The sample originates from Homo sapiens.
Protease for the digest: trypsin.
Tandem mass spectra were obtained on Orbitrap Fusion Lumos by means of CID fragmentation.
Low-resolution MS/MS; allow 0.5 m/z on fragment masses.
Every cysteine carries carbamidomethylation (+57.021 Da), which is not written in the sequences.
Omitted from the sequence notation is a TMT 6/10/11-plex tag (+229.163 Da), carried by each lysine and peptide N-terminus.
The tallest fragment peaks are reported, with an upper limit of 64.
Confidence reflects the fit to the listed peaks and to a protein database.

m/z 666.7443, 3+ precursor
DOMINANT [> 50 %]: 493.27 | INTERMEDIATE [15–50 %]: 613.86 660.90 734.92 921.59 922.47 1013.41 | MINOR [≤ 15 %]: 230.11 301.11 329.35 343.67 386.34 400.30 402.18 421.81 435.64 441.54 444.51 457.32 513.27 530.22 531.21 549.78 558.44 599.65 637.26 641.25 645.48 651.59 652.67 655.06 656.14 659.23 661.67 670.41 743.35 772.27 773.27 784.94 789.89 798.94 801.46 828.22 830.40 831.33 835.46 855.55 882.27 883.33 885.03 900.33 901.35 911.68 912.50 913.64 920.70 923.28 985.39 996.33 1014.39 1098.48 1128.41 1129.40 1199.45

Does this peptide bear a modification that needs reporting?
No reportable modification.

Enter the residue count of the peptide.
Length: 13 residues.

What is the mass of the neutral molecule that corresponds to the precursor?
1997.211 Da, from (m/z − 1.00728) × 3.

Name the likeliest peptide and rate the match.
VKLADIQIEQLNR (confidence 99%)

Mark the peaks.
y4 = 530.22; y5 +E = 659.23; y6 +I = 772.27; y7 +Q = 900.33; y8 +I = 1013.41; y9 +D = 1128.41; y10 +A = 1199.45; y12++ +KL = 835.46; b2++ +VK = 343.67; b3++ +L = 400.30; b4++ +A = 435.64; b5++ +D = 493.27; b6++ +I = 549.78; b7++ +Q = 613.86; b8++ +I = 670.41; b9++ +E = 734.92; b10++ +Q = 798.94; b11++ +L = 855.55; b12++ +N = 912.50; prec-H2O+++ = 660.90; y4 13C = 531.21; y6 13C = 773.27; y7 13C = 901.35; y8 13C = 1014.39; y9 13C = 1129.40